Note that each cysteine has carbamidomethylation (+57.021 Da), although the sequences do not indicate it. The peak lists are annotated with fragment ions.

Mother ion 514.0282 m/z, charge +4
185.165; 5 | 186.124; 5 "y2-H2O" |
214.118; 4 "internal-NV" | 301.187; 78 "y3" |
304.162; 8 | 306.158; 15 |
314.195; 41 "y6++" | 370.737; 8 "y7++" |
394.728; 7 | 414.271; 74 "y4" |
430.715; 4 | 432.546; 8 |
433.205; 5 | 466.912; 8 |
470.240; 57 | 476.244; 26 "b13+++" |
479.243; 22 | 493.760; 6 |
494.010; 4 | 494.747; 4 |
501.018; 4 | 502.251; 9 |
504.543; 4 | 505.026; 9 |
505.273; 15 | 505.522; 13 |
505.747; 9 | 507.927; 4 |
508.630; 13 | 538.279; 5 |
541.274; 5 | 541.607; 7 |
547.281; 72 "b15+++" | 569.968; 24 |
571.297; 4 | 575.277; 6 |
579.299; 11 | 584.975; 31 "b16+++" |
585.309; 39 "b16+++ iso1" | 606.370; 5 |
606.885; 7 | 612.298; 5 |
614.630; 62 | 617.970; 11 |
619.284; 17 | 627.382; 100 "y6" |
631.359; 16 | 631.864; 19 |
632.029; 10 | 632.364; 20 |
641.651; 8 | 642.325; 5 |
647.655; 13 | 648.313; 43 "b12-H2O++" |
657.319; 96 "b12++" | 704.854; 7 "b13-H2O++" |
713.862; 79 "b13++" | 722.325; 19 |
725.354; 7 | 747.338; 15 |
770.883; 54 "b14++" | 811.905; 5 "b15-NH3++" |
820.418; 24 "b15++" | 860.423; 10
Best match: KISVTNEHSESTLNVLPGK, 90%
PTMs: none | Formula: C88H149N25O31 | Calculated mass: 2052.0851 Da | Share of listed intensity explained: 59% | Bonds covered: 5 of 18 | Organism: Mus musculus | Measured neutral mass: 2052.084 Da | Order not fixed by the main ion series: K1-T12, P17-K19

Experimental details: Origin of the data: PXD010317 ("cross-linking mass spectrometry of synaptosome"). The sample is from Mus musculus. Recorded for this sample: run type: fraction series; strain: C57BL/6; material: hippocampus; extract: synaptosome fraction; treatment: DSSO cross-linking; fraction: SCX fraction 18. The sample was digested using trypsin. Note that the data were acquired on LTQ Orbitrap Elite with CID fragmentation.